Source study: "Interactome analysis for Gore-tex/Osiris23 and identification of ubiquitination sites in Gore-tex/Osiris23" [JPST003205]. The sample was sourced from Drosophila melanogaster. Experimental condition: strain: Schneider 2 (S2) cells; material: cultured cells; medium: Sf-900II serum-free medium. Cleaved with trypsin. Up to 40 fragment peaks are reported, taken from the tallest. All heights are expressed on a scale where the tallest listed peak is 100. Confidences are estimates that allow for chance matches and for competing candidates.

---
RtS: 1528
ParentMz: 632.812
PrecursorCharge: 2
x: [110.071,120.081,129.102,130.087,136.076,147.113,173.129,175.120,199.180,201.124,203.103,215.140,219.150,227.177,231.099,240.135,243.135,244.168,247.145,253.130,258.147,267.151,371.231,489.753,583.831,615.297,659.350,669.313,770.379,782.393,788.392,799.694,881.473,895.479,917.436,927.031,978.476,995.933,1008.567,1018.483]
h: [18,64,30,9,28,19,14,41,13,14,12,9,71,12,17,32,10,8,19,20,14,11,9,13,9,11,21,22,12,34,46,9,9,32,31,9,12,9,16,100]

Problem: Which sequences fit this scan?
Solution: FVTEEELNQR (prob. 0.99)

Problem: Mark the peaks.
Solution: 175.120 is y1, 659.350 is y5, 788.392 is y6, 917.436 is y7, 1018.483 is y8, 247.145 is b2, 770.379 is y6-18, 219.150 is a2, 173.129 is int. VT-28, 201.124 is int. VT, 203.103 is int. TE-28, 215.140 is int. EL-28, 231.099 is int. TE, 243.135 is int. EL, 120.081 is imm F